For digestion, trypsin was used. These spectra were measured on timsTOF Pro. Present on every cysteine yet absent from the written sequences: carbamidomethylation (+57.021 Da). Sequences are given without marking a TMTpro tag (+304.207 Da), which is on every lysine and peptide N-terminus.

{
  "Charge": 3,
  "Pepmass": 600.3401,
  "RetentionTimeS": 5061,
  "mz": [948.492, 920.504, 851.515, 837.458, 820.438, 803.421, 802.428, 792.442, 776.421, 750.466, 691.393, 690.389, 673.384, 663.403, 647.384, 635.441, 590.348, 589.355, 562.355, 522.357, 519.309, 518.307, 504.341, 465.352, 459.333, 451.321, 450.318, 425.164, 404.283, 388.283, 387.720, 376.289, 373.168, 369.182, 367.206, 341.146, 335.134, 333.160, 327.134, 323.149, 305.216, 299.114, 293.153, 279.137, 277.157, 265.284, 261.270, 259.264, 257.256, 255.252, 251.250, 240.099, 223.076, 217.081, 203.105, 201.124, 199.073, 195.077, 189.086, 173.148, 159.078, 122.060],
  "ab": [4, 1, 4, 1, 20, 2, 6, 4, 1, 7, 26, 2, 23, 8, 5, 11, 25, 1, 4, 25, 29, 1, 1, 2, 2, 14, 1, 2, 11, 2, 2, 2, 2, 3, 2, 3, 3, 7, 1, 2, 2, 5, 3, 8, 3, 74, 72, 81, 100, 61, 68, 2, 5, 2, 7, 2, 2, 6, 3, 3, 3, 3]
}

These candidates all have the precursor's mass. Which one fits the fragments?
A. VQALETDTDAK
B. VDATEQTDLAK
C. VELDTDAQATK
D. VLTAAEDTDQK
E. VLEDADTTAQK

Which one? B, VDATEQTDLAK. b and y ions matched in the spectrum: 3 for A, 11 for B, 2 for C, 2 for D and 2 for E.

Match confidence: 99%
Identified fragments: y1 451.32 | y2 522.36 | y3 635.44 | y4 750.47 | y5 851.52 | b1 404.28 | b2 519.31 | b3 590.35 | b4 691.39 | b5 820.44 | b6 948.49 | b4-H2O 673.38 | b5-H2O 802.43 | a1 376.29 | a3 562.36 | a4 663.40 | a5 792.44 | a6 920.50 | whole tag 305.22